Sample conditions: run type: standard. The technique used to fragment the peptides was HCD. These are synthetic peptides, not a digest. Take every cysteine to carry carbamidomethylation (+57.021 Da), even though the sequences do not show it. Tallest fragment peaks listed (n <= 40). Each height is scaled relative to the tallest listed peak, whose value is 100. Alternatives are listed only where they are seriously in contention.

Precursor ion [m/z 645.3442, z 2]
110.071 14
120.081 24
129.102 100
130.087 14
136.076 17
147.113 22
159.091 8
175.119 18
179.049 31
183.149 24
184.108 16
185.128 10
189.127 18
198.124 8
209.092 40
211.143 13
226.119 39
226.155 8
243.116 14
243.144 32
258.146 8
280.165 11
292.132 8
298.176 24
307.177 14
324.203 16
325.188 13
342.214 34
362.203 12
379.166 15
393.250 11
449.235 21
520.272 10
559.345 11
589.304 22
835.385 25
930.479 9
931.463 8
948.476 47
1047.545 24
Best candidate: NKVLSNNASSQK
Assignment confidence: 0.99
Modified residues: none; Monoisotopic mass: 1288.6735 Da; Intensity explained: 51%; Measured neutral mass: 1288.674 Da; Stretches of unproven order: N1-K2, S5-N7, S10-Q11
Peak labels:
y1-H2O+	129.102
y9+	948.476
b2-NH3+	226.119
b3+	342.214
b2+	243.144
y8+	835.385
y10+	1047.545
y1+	147.113
y4+	449.235
b3-H2O+	324.203
y1-NH3+	130.087
b3-NH3+	325.188
y3+	362.203
y5+	520.272
y2-NH3+	258.146